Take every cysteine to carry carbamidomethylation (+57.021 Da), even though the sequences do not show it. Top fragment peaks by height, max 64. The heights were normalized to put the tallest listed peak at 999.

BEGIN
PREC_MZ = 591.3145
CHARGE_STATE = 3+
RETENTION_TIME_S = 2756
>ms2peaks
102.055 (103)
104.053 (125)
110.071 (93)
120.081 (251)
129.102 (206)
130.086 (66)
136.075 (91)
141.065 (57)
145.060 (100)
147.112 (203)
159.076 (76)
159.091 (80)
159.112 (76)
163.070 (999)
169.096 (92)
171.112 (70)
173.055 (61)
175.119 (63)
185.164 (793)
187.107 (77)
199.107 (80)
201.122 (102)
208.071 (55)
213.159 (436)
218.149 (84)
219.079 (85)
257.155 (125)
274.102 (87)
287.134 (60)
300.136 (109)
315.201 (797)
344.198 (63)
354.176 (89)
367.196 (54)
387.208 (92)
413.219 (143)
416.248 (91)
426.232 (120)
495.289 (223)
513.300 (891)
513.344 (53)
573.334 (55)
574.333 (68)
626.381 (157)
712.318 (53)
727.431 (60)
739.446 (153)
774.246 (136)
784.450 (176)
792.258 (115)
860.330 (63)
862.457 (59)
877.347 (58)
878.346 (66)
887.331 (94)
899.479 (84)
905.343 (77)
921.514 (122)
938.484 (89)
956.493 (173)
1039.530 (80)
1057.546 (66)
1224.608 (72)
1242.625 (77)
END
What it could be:
- VIMSVGGATGDGTLPTPAK (prob. 0.99)
Modifications: none
Calculated mass: 1770.9186 Da
Bonds covered: 14 of 18
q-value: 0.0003
Order not fixed by the main ion series: V1-I2, S4-V5, G6-A8
Peak annotations:
imm M 104.053
y1-18 129.102
y1-17 130.086
internal TG-18 141.065
internal GD-28 145.060
y1 147.112
internal TG 159.076
internal SV-28 159.112
internal PA 169.096
internal PT-28 171.112
internal GD 173.055
a2 185.164
internal SV 187.107
internal PT 199.107
y2-17 201.122
b2 213.159
y2 218.149
internal MS 219.079
y5(2+) 257.155
internal TGD 274.102
internal GGAT 287.134
y3 315.201
b3 344.198
internal PTPA 367.196
b4-18 413.219
y4 416.248
y5-18 495.289
y5 513.300
y6 626.381
y7 727.431
y8 784.450
y9 899.479
y10-18 938.484
y10 956.493
y11-18 1039.530
y11 1057.546
y14-18 1224.608
y14 1242.625

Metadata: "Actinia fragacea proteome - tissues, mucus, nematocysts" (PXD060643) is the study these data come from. Sampled organism(s): Actinia fragacea. Sample details: extract: SDT buffer protein extract, trypsin digest. The digest was prepared with trypsin. Instrument: Q Exactive HF.